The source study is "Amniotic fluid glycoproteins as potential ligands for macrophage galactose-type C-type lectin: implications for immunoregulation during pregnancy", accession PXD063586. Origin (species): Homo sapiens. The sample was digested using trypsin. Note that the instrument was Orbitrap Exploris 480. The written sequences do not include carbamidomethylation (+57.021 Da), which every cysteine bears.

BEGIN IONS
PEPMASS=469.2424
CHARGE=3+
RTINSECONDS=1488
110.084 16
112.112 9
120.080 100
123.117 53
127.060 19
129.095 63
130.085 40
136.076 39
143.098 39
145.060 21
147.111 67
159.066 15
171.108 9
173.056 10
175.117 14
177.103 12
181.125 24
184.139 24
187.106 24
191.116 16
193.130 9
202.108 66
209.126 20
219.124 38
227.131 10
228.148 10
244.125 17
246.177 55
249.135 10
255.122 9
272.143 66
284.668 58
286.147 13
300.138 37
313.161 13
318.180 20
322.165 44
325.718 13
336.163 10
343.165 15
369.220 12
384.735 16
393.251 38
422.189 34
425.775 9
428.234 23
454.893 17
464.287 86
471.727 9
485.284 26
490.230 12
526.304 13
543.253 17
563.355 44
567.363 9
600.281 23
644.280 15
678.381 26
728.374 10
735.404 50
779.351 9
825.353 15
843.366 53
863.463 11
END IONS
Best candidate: (+26.02)-CLKDGAGDVAFVK (0.85)
PTMs: an acetaldehyde adduct on the N-terminus
Mass error: -1.3 ppm
Bonds covered: 11 of 12
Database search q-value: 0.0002
Protein match: Serotransferrin (TF, P02787)
Species: Homo sapiens
Measured neutral mass: 1404.705 Da
Order not shown by the fragments: C1-L2
Fragment ions:
ion	m/z
imm(F)	120.080
y4	464.287
y1	147.111
a2	272.143
y2	246.177
b8	843.366
y7	735.404
y5	563.355
y1-NH3	130.085
y3	393.251
b2	300.138
b8²⁺	422.189
y6	678.381
b3	428.234
b5	600.281
int DG-CO	145.060
int VAF	318.180
b4	543.253
b8-H2O	825.353
y9	863.463
int DG	173.056
b6²⁺	336.163
b9²⁺	471.727